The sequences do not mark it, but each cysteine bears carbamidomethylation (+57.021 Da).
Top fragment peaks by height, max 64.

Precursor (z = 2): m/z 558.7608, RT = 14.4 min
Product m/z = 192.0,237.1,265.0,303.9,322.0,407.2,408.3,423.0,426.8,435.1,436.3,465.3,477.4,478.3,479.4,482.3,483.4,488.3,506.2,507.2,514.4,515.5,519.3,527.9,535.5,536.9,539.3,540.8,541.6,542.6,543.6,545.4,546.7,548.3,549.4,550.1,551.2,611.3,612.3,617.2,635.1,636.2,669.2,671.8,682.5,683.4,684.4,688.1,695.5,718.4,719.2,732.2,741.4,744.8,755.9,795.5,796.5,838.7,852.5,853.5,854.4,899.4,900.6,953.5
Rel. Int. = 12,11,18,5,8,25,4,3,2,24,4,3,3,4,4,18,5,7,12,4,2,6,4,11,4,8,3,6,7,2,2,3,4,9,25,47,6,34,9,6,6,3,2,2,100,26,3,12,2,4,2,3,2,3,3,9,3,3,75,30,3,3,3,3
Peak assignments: {"a(2)": 237.1, "b(2)": 265.0, "b(3) or y(2)": 322.0, "a(4)": 407.2, "b(4)": 435.1, "b(4) 13C": 436.3, "y(3)-NH3": 465.3, "y(3)": 482.3, "y(3) 13C": 483.4, "b(5)-H2O": 488.3, "b(5)": 506.2, "b(5) 13C": 507.2, "p-H2O^2": 550.1, "y(4)": 611.3, "y(4) 13C": 612.3, "y(5)": 682.5, "y(5) 13C": 683.4, "y(6) or b(7)": 795.5, "y(7)": 852.5, "y(7) 13C": 853.5, "y(8)": 953.5}
Rank 1: YTGIAECFR (prob. 0.99)
Molecular formula: C49H73N13O15S | Backbone bonds with an ion: 5 of 8 | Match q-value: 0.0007 | Protein match: ADP/ATP translocase (LEL_09611, A0A168C705)

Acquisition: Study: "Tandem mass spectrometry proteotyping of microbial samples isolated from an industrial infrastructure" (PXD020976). The protease used was trypsin. Data were collected on LTQ Orbitrap. Expect fragment mass errors of up to 0.5 m/z.